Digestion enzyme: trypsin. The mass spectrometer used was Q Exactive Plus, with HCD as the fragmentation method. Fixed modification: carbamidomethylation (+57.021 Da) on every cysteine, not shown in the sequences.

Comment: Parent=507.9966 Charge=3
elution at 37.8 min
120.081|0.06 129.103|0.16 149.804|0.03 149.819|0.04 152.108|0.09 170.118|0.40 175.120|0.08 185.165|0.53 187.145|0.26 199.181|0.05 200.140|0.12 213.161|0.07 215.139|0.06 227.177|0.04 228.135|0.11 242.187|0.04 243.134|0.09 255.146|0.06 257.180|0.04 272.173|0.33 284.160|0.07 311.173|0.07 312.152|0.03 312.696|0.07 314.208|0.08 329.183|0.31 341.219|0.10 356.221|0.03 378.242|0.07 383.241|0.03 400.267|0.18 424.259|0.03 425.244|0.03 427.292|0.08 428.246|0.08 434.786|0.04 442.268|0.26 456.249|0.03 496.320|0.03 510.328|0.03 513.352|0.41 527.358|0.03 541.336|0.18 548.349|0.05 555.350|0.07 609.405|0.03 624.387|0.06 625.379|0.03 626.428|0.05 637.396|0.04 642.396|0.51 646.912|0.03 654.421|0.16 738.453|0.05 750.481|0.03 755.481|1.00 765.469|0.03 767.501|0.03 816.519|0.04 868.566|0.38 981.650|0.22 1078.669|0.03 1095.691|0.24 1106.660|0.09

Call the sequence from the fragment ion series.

Taking the precursor at m/z 507.9966 with its charge of 3+, we get a neutral mass of 1520.968 Da.

The y-ion series, read from the C-terminus, with a start of 19.018 (water plus a proton):
y1 175.120: +156.102 = R
y2 272.173: +97.053 = P
y3 400.267: +128.094 = K
y4 513.352: +113.085 = L/I
y5 642.396: +129.044 = E
y6 755.481: +113.085 = L/I
y7 868.566: +113.085 = L/I
y8 981.650: +113.084 = L/I
y9 1095.691: +114.041 = N
Gap between the last y ion and the whole peptide (MH+): 426.28 = a stretch of undetermined residues

b series, N-terminal end first, starting from the mass of a proton (1.007):
b2 213.161: +212.154 = a gap, perhaps L/I + V
b ion 427.292: +214.131 = a gap, perhaps L/I + T
b ion 541.336: +114.044 = N
b ion 654.421: +113.085 = L/I
b ion 767.501: +113.080 = L/I

These steps get as far as {212.154}{214.131}NLLLELKPR, leaving the gaps open. Each L may be isoleucine.

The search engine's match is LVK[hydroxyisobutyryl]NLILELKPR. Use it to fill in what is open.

Gap 212.154 -> LV (212.152)
Gap 214.131 -> K[hydroxyisobutyryl] (214.132)
Peptide mass: 1520.965 Da (calculated).

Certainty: probable
Ion assignments: y1 175.120, y2 272.173, y3 400.267, y4 513.352, y4 2+ 257.180, y5 642.396, y6 755.481, y6 2+ 378.242, y7 868.566, y7 2+ 434.786, y8 981.650, y9 1095.691, y9 2+ 548.349, b2 213.161, b3 427.292, b4 541.336, b5 654.421, b6 767.501, y2-NH3 255.146, y3-NH3 383.241, y5-H2O 624.387, y5-H2O 2+ 312.696, y6-NH3 738.453, y9-NH3 1078.669, b5-NH3 637.396, b6-NH3 750.481, a2 185.165, a5 626.428, internal-LI-CO 199.181, internal-NL-CO 200.140, internal-LE-CO 215.139, internal-LI 227.177, internal-NL 228.135, internal-LK 242.187, internal-LE 243.134, internal-VK[hydroxyisobutyryl] 314.208, internal-K[hydroxyisobutyryl]N 329.183, internal-NLI 341.219, internal-ILE 356.221, internal-K[hydroxyisobutyryl]NL 442.268, internal-K[hydroxyisobutyryl]NLI 555.350